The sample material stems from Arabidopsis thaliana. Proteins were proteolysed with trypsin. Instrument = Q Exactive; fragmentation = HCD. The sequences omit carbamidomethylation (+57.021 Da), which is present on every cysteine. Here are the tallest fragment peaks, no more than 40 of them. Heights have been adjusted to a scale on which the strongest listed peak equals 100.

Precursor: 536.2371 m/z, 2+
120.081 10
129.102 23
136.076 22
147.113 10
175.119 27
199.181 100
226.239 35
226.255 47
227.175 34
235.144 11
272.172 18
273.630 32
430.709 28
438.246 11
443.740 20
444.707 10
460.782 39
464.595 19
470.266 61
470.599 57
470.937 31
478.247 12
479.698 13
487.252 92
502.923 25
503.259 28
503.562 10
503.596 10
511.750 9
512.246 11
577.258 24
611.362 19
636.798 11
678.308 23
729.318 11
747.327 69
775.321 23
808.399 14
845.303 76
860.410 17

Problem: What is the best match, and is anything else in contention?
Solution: LIS(ph)TGESER - 90%

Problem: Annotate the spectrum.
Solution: 175.119 y1 | 577.258 y5 | 678.308 y6 | 845.303 y7 | 479.698 y8^2+ | 227.175 b2 | 747.327 y7-H3PO4 | 860.410 y8-H3PO4 | 430.709 y8-H3PO4^2+ | 199.181 a2 | 487.252 precursor-H3PO4^2+

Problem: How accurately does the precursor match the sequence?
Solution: theoretical_mz=536.2395; error=-4.5 ppm.

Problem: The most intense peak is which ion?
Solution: The ion a2 gives the peak at m/z 199.181; it corresponds to the first 2 residues (LI), charge 1+, minus CO.